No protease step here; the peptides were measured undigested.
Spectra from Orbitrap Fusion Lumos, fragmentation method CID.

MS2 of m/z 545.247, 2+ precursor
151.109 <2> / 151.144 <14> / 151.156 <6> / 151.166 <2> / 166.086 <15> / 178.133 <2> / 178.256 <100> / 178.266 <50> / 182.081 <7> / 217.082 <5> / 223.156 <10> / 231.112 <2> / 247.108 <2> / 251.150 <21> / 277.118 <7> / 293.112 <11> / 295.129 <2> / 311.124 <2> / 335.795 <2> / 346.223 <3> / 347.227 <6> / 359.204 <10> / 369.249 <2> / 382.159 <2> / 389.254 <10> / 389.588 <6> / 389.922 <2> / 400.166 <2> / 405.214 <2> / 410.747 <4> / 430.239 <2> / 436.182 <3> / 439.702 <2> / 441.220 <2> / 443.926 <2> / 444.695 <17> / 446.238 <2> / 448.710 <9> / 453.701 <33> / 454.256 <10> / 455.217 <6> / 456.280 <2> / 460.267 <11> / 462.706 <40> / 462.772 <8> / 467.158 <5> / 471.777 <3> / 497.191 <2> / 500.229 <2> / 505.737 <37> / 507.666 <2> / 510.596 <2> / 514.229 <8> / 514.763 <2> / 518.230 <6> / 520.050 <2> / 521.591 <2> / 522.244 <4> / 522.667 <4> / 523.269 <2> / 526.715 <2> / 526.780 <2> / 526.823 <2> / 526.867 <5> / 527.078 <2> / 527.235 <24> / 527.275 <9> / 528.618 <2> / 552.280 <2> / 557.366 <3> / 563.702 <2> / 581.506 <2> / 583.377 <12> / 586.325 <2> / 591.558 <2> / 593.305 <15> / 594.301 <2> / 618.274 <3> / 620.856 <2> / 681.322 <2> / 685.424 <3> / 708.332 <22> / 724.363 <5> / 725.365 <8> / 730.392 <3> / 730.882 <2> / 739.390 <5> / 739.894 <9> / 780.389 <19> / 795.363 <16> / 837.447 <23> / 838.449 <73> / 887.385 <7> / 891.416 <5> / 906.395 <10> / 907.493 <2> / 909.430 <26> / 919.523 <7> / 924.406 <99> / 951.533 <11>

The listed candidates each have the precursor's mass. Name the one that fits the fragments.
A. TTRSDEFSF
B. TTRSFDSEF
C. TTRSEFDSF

Answer: B
The number of matched b and y ions is 6 for A, 12 for B and 6 for C.

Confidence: 0.99
Annotation:
y1: 166.086
y2-H2O: 277.118
y2: 295.129
b3: 359.204
y3: 382.159
b4: 446.238
b8-H2O++: 453.701
b8++: 462.706
y4: 497.191
b5: 593.305
b6: 708.332
b7: 795.363
y7: 887.385
b8-H2O: 906.395
b8: 924.406